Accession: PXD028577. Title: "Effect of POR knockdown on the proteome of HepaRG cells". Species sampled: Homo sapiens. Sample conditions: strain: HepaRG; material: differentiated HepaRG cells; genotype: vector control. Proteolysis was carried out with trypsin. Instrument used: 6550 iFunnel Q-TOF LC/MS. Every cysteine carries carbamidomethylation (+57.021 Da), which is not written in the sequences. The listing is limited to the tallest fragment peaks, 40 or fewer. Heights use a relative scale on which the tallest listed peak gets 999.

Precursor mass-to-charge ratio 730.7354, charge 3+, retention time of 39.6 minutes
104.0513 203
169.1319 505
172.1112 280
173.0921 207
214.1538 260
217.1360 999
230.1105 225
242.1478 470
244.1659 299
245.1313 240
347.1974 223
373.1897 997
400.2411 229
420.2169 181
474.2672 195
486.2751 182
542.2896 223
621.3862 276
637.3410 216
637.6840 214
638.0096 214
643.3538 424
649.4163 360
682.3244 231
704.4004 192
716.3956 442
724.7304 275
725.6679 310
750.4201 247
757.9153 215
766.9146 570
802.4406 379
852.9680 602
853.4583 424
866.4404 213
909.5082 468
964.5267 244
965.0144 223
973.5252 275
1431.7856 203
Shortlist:
#1 MIQLTATPVSALVDEPVHIR (prob. 90%)
PTMs: none; Molecular formula: C97H164N26O29S; Protein match: Bile acid-CoA:amino acid N-acyltransferase (BAAT, Q14032); Order not shown by the fragments: M1-I2, P8-L12, V13-D14, P16-R20
Fragment assignments: 104.05: M immonium; 173.09: int(TA); 214.15: int(IQ-CO); 217.14: a2; 242.15: int(IQ); 245.13: b2; 373.19: b3; 486.28: b4; 621.39: y5; 716.40: y13++; 724.73: parent-H2O+++; 750.42: y6; 757.92: y14-H2O++; 766.91: y14++; 802.44: y15++; 852.97: y16++; 909.51: y17++; 964.53: y8; 965.01: y18-NH3++; 973.53: y18++; 1431.79: y13